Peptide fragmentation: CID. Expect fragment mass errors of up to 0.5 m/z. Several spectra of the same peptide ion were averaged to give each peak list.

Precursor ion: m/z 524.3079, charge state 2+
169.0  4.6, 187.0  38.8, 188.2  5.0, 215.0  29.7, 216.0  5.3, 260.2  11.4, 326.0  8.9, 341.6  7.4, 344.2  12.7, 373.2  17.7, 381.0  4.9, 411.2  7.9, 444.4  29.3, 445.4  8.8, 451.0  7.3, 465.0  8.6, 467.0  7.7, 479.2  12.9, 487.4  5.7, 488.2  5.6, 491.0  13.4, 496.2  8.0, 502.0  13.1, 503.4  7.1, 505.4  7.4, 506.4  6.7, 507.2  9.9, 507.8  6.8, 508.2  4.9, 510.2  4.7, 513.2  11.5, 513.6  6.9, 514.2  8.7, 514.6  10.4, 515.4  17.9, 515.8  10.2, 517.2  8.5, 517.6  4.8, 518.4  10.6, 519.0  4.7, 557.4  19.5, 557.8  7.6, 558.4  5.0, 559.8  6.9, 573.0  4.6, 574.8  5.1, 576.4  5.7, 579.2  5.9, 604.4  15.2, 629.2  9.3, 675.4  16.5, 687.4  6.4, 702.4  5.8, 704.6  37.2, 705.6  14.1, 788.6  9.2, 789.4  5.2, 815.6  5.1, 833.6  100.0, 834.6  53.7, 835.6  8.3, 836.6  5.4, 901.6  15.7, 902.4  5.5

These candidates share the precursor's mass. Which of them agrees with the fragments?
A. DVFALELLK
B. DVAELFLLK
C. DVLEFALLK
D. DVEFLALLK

Chosen: D (DVEFLALLK). Matched b and y ion counts: 10 for A, 8 for B, 10 for C and 14 for D.

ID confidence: 0.99
Marked peaks: 260.2 [y2 +LK], 373.2 [y3 +L], 444.4 [y4 +A], 557.4 [y5 +L], 704.6 [y6 +F], 833.6 [y7 +E], 467.0 [y8^2 +V], 215.0 [b2 +DV], 344.2 [b3 +E], 604.4 [b5 +FL], 675.4 [b6 +A], 788.6 [b7 +L], 901.6 [b8 +L], 815.6 [y7-H2O], 326.0 [b3-H2O], 187.0 [a2], 576.4 [a5], 515.4 [precursor-H2O^2], 445.4 [y4 M+1], 705.6 [y6 M+1], 789.4 [b7 M+1], 834.6 [y7 M+1], 902.4 [b8 M+1]